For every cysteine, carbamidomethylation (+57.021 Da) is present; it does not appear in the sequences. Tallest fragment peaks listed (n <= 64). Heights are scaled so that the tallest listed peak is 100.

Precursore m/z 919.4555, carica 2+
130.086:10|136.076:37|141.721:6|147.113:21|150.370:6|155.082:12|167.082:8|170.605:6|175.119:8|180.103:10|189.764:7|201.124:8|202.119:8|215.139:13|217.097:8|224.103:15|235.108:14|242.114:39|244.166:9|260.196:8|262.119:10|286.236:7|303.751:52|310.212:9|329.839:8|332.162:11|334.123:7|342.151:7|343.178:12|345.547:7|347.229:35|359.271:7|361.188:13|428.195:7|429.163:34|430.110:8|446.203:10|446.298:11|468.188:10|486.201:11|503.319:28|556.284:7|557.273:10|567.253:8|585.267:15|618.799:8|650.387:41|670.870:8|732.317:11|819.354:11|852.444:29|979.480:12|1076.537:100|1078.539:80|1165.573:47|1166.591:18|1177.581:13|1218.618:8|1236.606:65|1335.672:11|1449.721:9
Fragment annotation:
147.113 y1 +K
260.196 y2 +L
347.229 y3 +S
446.298 y4 +V
503.319 y5 +G
650.387 y6 +F
852.444 y8 +SD
1078.539 y10 +PE
1165.573 y11 +S
1236.606 y12 +A
1335.672 y13 +V
1449.721 y14 +N
155.082 b2 +GP
242.114 b3 +S
130.086 y1-NH3
224.103 b3-H2O
486.201 b5-NH3
585.267 b6-NH3
201.124 int. SL
217.097 int. SF-H2O
235.108 int. SF
262.119 int. FN
332.162 int. PSF
361.188 int. FNV
429.163 int. PESD
446.203 int. PSFN
Likeliest peptide: GPSFNVASPESDFGVSLK (0.99)
Molecular formula: C82H124N20O28; Mass error: +3.8 ppm; Share of listed intensity explained: 56%; Source protein: AHNAK nucleoprotein (AHNAK, A0A3Q2HJF2); Neutral mass: 1836.896 Da; Order not shown by the fragments: G1-P2, P9-E10, S11-D12

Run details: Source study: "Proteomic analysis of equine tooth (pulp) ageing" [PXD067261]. Organism(s): Equus caballus. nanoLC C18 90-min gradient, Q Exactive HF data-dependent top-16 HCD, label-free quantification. The sample: material: dental pulp of cheek tooth; extract: guanidine hydrochloride extract. The digesting enzyme was trypsin. Acquired on Q Exactive HF.